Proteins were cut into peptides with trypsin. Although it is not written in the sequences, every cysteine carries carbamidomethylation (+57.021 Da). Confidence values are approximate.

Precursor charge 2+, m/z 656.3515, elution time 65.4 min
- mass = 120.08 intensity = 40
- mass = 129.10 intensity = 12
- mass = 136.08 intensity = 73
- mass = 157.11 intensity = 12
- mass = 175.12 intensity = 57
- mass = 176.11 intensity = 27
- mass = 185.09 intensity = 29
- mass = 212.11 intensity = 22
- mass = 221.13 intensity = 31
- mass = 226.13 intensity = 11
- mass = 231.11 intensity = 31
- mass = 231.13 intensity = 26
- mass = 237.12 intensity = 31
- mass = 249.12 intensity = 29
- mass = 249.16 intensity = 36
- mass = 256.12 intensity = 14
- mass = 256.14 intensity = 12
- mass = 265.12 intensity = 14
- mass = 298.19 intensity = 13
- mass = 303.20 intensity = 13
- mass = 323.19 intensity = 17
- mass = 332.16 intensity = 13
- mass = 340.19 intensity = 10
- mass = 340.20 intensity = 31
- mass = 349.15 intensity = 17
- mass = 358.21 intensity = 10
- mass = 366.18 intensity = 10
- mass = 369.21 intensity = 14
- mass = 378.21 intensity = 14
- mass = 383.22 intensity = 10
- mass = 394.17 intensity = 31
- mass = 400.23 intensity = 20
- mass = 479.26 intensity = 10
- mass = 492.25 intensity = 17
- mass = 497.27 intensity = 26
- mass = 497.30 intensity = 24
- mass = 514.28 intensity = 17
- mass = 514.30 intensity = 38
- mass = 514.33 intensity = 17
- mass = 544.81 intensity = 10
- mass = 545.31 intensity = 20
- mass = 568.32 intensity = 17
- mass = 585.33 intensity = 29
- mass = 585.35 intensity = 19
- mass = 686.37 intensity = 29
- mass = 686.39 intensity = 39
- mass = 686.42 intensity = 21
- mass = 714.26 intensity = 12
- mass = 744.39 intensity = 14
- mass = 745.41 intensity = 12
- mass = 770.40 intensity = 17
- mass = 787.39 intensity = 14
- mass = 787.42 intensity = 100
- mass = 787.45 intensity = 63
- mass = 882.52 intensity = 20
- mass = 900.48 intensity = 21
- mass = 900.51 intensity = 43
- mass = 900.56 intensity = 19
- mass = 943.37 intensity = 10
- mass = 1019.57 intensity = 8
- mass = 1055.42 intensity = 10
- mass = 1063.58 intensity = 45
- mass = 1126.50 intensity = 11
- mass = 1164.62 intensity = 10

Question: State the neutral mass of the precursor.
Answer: Neutral mass = 2 × (m/z − 1.00728) = 1310.688 Da.

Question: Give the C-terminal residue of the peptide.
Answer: R (arginine).

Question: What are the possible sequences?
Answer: FTYLTTAPNKR
Reliability: 0.99
Not ruled out: nothing close

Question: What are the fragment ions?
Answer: y1 175.12, y4 514.30, y5 585.35, y6 686.39, y7 787.45, y8 900.51, y9 1063.58, y10 1164.62, b2 249.12, y3-NH3 400.23, y4-NH3 497.27, y5-NH3 568.32, y7-NH3 770.40, y8-H2O 882.52, b2-H2O 231.11, b3-H2O 394.17, a2 221.13, imm F 120.08, imm Y 136.08

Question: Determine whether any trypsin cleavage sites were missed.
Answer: Missed cleavage count: 1; located after K10.

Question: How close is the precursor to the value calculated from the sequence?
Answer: The calculated m/z equals 656.3564; accordingly, the error equals -7.5 ppm.

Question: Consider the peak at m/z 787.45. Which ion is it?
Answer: What appears at m/z 787.45 is y7, namely the last 7 residues (TTAPNKR), charge 1+.